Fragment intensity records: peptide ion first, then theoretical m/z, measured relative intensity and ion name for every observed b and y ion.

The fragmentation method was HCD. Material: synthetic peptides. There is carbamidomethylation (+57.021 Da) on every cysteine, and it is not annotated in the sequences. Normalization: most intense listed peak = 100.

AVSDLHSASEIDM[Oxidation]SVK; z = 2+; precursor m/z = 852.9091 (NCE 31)
147.113 28 y1
171.113 31 b2
246.181 18 y2
258.145 8 b3
333.213 16 y3
373.172 48 b4
480.249 38 y4
486.256 21 b5
610.285 63 y11 2+
613.288 15 b12 2+
623.315 60 b6
666.827 34 y12 2+
708.360 7 y6
710.347 34 b7
724.340 10 y13 2+
767.856 42 y14 2+
781.384 18 b8
817.391 5 y15 2+
837.402 7 y7
868.416 11 b9
924.434 25 y8
995.471 38 y9
997.458 16 b10
1082.503 100 y10
1110.543 21 b11
1219.562 52 y11
1225.570 28 b12
1332.646 6 y12
1372.605 5 b13

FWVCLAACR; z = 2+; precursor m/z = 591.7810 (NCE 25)
175.119 3 y1
334.155 81 b2
335.150 9 y2
406.187 13 y3
425.207 8 y7 2+
433.223 13 b3
477.224 25 y4
518.247 9 y8 2+
590.308 21 y5
706.338 3 b5
750.339 72 y6
777.375 3 b6
849.407 100 y7

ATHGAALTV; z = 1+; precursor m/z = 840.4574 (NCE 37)
219.134 4 y2
310.151 43 b3
367.172 87 b4
438.210 100 b5
509.247 71 b6
622.331 12 b7
668.373 7 y7
723.378 3 b8

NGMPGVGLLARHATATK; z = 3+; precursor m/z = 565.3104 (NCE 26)
147.113 2 y1
172.072 10 b2
248.160 1 y2
303.112 18 b3
420.245 1 y4
484.785 1 y9 2+
569.838 2 y11 2+
619.372 1 y12 2+
647.883 4 y13 2+
696.410 100 y14 2+
761.930 2 y15 2+
774.409 1 b16 2+
790.440 3 y16 2+
855.480 1 y8

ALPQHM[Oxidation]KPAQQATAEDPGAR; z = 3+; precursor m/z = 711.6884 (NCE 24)
175.119 3 y1
185.128 7 b2
400.230 100 y4
515.257 3 y5
547.299 3 b5
623.822 5 b11 2+
644.300 9 y6
656.318 5 y13 2+
659.340 8 b12 2+
694.334 4 b6
709.864 5 b13 2+
715.337 8 y7
720.365 3 y14 2+
745.383 4 b14 2+
793.883 5 y15 2+
809.904 3 b15 2+
816.385 14 y8
862.413 9 y16 2+
867.417 69 b16 2+
887.422 9 y9
974.968 17 y18 2+
1015.480 3 y10

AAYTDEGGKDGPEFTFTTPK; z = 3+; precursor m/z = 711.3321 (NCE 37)
143.081 16 b2
147.113 21 y1
244.166 100 y2
306.145 10 b3
345.213 18 y3
407.193 3 b4
446.261 8 y4
534.274 2 y9 2+
593.329 9 y5
684.346 4 y12 2+
694.377 13 y6
712.856 3 y13 2+
741.367 8 y14 2+
805.888 3 y15 2+
841.445 7 y7
863.402 7 y16 2+
913.926 4 y17 2+
970.488 2 y8
1067.541 7 y9
1124.562 16 y10
1239.589 14 y11

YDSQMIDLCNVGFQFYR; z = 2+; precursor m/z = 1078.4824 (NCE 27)
175.119 10 y1
279.098 14 b2
338.182 9 y2
366.130 4 b3
485.251 17 y3
494.188 14 b4
613.309 17 y4
625.229 23 b5
738.313 9 b6
760.378 12 y5
817.399 69 y6
831.892 2 y13 2+
853.340 12 b7
916.468 17 y7
966.424 6 b8
1030.510 28 y8
1126.454 2 b9
1190.541 61 y9
1240.497 1 b10
1303.625 37 y10
1339.566 7 b11
1418.652 100 y11
1531.736 40 y12
1662.777 22 y13